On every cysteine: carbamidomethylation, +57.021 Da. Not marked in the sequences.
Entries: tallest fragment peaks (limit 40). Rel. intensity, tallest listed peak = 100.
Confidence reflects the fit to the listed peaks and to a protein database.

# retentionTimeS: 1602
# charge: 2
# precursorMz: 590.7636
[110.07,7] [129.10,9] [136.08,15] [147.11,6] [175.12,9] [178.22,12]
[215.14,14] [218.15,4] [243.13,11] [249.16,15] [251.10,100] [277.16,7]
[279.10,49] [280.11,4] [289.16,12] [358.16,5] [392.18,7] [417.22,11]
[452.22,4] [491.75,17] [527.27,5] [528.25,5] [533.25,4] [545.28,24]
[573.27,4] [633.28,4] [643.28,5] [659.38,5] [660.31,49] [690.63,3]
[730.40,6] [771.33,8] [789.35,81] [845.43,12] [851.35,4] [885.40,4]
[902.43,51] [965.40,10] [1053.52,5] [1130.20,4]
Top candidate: DYLEDQQGGR, 0.99
Modifications: none; Precursor mass error: -2.5 ppm; Intensity explained: 80%; Cleavages seen: 8 of 9; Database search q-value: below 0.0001
Interpreted peaks: 136.08 [imm. Y], 175.12 [y1], 215.14 [internal LE-CO], 243.13 [internal LE], 249.16 [internal YL-CO], 251.10 [a2], 277.16 [internal YL], 279.10 [b2], 289.16 [y3], 358.16 [internal LED], 392.18 [b3], 417.22 [y4], 528.25 [y5-NH3], 533.25 [y9++], 545.28 [y5], 643.28 [y6-NH3], 660.31 [y6], 771.33 [y7-H2O], 789.35 [y7], 885.40 [y8-NH3], 902.43 [y8]
Probably mixed in: KAHDNWLAAR, charge 2, m/z 591.31; its peaks: 452.22 [b4], 730.40 [y6], 845.43 [y7], 1053.52 [y9]

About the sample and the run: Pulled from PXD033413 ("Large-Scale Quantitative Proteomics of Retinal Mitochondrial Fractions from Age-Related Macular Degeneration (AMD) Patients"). The sample is from Homo sapiens. The sample: material: retinal pigment epithelium, organelle-enriched fraction; clinical group: no AMD (Minnesota Grading System stage 1). The enzyme used for digestion was trypsin. Recorded on Orbitrap Fusion Lumos.